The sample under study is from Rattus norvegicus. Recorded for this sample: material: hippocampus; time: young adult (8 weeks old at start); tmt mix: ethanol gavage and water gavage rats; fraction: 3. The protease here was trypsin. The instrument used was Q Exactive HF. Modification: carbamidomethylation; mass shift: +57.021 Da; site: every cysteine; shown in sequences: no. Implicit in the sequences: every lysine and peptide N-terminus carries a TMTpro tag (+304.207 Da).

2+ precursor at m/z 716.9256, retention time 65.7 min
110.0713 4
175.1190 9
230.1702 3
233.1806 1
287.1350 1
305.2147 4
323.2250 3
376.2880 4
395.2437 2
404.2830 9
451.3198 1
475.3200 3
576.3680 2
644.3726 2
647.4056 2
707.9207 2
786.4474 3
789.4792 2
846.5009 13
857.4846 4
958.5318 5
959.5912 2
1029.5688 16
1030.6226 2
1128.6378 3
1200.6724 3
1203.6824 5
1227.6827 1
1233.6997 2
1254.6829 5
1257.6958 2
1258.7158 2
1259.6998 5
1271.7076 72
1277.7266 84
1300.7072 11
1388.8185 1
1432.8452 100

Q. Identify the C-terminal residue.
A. R, that is, arginine.

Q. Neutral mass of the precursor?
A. 1431.837 Da. Working: subtract the proton mass 1.00728 from the m/z, then multiply by 2.

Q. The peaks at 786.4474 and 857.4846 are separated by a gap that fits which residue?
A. gap=71.0372; residue=alanine (A); residue mass=71.0371

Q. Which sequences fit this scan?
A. VATAAAGLAVER, very strong

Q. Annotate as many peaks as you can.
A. {"175.1190": "y1", "287.1350": "y2-NH3", "305.2147": "whole tag", "376.2880": "a1", "404.2830": "b1", "475.3200": "b2", "576.3680": "b3", "644.3726": "y6", "647.4056": "b4", "707.9207": "p-H2O++", "786.4474": "y8", "789.4792": "b6", "846.5009": "b7", "857.4846": "y9", "958.5318": "y10", "959.5912": "b8", "1029.5688": "y11", "1030.6226": "b9", "1432.8452": "p"}